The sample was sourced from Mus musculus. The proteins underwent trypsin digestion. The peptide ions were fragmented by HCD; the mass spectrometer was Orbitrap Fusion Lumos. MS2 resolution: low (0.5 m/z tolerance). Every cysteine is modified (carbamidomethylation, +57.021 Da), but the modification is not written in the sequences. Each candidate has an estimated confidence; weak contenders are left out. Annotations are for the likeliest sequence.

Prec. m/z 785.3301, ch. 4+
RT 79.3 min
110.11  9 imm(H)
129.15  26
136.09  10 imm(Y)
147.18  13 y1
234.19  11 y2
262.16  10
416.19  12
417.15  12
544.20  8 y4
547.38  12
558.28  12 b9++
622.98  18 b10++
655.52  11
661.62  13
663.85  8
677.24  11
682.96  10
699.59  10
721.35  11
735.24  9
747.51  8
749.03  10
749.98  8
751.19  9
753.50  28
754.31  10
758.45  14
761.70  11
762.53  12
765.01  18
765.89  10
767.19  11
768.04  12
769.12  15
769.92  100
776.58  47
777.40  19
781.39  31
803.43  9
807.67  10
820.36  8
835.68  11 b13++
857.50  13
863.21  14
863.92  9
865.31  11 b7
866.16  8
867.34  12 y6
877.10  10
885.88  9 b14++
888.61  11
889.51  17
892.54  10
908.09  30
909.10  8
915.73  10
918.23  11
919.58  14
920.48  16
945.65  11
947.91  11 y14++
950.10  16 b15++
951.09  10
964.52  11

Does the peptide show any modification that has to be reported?
Yes, the peptide bears oxidation on M13 and oxidation on M16.

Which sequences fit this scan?
1) KGDQCEFLHEYDM[Oxidation]TKM[Oxidation]PECYFYSK - 0.99

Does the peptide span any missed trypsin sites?
Missed cleavages: 2; C-terminal to K1 and K15.

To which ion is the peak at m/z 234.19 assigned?
The peak at m/z 234.19 belongs to y2, i.e. the last 2 residues (SK), charge 1+.